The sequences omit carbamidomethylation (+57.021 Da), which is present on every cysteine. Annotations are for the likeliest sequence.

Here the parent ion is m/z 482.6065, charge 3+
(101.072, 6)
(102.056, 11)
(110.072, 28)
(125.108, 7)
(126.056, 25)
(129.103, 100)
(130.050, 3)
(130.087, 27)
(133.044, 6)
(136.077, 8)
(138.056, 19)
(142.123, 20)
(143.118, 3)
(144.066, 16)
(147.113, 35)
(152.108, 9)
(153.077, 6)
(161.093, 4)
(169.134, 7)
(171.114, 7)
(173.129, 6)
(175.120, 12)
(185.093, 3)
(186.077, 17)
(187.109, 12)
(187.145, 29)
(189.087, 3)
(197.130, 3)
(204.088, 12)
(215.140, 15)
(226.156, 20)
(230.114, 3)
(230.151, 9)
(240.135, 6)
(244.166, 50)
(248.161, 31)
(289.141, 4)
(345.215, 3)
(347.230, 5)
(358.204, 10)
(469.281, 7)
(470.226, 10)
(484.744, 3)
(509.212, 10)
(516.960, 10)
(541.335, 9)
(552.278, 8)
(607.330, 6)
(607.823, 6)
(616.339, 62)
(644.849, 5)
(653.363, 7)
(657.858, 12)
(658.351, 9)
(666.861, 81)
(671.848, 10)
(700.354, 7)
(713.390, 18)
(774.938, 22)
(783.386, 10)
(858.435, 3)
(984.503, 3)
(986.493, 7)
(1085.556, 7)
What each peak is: 102.056 -> immonium E, 129.103 -> y1-H2O, 130.087 -> y1-NH3, 147.113 -> y1, 187.145 -> a2, 197.130 -> b2-H2O, 215.140 -> b2, 230.151 -> y2-H2O, 248.161 -> y2, 347.230 -> y3, 358.204 -> y6-H2O(2+), 607.330 -> y10-H2O(2+), 607.823 -> y10-NH3(2+), 616.339 -> y10(2+), 657.858 -> y11-H2O(2+), 658.351 -> y11-NH3(2+), 666.861 -> y11(2+), 713.390 -> b6
Candidate peptides:
#1 LTNIRDEKEVTK: secure
Molecular formula: C61H108N18O22
Precursor mass error: +6.3 ppm
Cleavages seen: 6 of 11
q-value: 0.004
From protein: T-complex protein 1 subunit theta (NEMVEDRAFT_v1g244189, A7SBU6)
Position in protein: 150-161
Organism: Nematostella vectensis
Measured neutral mass: 1444.798 Da

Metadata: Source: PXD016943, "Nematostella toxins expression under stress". The sample is from Nematostella vectensis. The sample: material: whole polyps (3 females pooled); strain: North Carolina population; treatment: control (20 °C, normal conditions). The protein sample was treated with trypsin for digestion. Acquired on Q Exactive with HCD.